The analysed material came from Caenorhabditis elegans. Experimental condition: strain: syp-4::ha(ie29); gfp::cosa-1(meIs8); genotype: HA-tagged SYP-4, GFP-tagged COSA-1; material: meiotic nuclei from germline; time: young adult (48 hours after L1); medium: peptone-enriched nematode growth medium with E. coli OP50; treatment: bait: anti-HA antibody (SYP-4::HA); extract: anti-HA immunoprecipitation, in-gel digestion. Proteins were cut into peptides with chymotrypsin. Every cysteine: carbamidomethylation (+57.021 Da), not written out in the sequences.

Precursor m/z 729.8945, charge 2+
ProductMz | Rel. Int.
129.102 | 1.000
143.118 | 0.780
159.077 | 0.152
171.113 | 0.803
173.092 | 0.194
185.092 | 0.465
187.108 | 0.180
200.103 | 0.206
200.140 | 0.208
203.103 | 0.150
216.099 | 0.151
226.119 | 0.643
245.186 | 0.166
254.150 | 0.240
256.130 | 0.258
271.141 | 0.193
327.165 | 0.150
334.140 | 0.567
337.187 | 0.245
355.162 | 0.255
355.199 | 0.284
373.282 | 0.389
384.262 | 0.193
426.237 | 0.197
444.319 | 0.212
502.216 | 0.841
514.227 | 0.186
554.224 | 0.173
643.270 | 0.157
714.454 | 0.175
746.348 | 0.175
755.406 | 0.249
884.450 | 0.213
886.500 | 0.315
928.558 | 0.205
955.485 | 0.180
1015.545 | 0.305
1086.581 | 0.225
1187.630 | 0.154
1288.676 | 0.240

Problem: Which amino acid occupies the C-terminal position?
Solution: Leucine or isoleucine (L/I).

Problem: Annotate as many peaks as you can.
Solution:
b2 171.113
a2 143.118
y3 373.282
y9 886.500
y10 1015.545
b4-H2O 355.199
y13 1288.676
b3-H2O 254.150
y11 1086.581
y4 444.319
b5-H2O 426.237
int. AQA 271.141
int. AAKL 384.262
y7 714.454
y2 245.186
y12 1187.630

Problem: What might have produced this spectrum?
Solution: AVTTAEGDAQAAKLL (confidence 99%)

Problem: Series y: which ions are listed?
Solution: y2, y3, y4, y7, y9, y10, y11, y12 and y13.

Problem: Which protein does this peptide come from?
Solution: Mitochondrial prohibitin complex protein 1 (phb-1, Q9BKU4), residues 213 to 227.

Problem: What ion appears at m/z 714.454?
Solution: The ion at m/z 714.454 is y7, corresponding to the last 7 residues (AQAAKLL), charge 1+.